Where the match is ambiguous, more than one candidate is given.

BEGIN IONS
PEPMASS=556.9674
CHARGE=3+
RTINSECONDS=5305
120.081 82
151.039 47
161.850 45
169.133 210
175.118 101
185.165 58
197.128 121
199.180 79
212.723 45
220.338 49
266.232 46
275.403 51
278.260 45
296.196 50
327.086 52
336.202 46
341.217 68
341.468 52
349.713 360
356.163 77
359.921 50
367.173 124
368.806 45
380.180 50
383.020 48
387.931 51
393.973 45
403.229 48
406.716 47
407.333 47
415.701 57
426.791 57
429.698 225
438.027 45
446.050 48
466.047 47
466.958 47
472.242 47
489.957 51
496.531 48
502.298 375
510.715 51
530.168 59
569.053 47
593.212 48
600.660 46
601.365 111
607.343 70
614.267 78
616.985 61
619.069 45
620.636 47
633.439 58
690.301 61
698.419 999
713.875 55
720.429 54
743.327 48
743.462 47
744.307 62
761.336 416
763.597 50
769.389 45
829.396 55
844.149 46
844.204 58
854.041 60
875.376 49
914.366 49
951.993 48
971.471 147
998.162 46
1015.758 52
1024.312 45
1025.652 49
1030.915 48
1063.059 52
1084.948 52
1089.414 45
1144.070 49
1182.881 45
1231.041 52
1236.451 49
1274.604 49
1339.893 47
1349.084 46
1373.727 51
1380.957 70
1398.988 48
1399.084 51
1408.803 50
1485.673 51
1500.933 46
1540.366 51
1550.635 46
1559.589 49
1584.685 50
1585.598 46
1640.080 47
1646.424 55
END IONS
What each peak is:
- y1 +R, 175.118
- y3 +LD, 403.229
- y4 +V, 502.298
- y5 +V, 601.365
- y6 +P, 698.419
- y6²⁺, 349.713
- b6, 690.301
- b7 +A, 761.336
- b8²⁺ +P, 429.698
- b9 +I, 971.471
- b7-H2O, 743.327
- b7-NH3, 744.307
- int. PVV, 296.196
- immonium F, 120.081
Peptide matches: {"FGAHNYAPIPVVLDR": 0.99}
Mods: none; Elemental formula: C78H117N21O20; Bonds covered: 8 of 14; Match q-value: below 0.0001; Organism: Chlamydomonas reinhardtii; Order taken from the database: F1-Y6, L13-D14

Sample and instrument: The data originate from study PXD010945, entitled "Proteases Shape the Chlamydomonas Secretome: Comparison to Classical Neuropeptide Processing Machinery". The sample under study is from Chlamydomonas reinhardtii. Soluble mating secretome separated by SDS-PAGE, gel slices in-gel digested with trypsin; nanoUPLC C18 reversed-phase, 3-35% acetonitrile gradient, Orbitrap Fusion DDA; Mascot search. Conditions of this sample: material: soluble secretome of mating gametes; extract: SDS-PAGE gel slice, tryptic digest. The protease here was trypsin. These spectra were measured on Orbitrap Fusion.